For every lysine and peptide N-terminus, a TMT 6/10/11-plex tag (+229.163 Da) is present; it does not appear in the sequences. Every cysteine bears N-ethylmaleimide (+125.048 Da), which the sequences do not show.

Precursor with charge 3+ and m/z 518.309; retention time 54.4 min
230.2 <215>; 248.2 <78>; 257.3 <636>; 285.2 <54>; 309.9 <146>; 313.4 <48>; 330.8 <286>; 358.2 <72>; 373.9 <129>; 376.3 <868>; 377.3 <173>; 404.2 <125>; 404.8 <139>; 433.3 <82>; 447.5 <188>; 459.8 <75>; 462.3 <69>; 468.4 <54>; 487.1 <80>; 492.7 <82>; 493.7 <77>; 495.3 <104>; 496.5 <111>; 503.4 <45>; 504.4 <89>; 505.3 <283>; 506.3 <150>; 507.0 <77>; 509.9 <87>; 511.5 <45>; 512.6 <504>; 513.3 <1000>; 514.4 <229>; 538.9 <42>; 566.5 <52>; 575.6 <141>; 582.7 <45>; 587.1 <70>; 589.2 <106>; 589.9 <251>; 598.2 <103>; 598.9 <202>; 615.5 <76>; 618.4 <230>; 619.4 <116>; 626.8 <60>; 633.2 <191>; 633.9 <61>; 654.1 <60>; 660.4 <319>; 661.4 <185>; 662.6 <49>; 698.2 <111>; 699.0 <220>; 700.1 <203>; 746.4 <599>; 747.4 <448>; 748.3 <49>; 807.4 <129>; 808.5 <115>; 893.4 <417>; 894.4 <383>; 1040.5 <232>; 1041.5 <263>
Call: QFLQFFHK (prob. 0.99)
Matched intensity: 57%; Bond coverage: 7 of 7; Source protein: Calcium uniporter regulatory subunit MCUb, mitochondrial (Mcub, Q810S1); Residues: 292-299; Protein's organism: Mus musculus; Observed mass: 1551.905 Da; Residues whose order the peaks leave open: none
Fragment assignments:
257.3	y2 2+
330.8	y3 2+
373.9	b4 2+
376.3	y1
377.3	y1 isotope
404.2	y4 2+
447.5	b5 2+
468.4	y5 2+
495.3	y2-H2O
505.3	b2
512.6	precursor-H2O 3+
513.3	y2
514.4	y2 isotope
589.2	b7 2+
598.2	y7 2+
618.4	b3
619.4	b3 isotope
660.4	y3
746.4	b4
807.4	y4
893.4	b5
1040.5	b6

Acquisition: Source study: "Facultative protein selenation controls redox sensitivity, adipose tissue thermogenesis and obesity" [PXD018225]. Sample species: Mus musculus. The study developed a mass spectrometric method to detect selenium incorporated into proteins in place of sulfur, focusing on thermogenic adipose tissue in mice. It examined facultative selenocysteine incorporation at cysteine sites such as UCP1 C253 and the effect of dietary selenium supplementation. Digestion enzyme: trypsin. Spectra were acquired by CID fragmentation; the instrument was LTQ Orbitrap Velos. Low-resolution MS/MS; allow 0.5 m/z on fragment masses.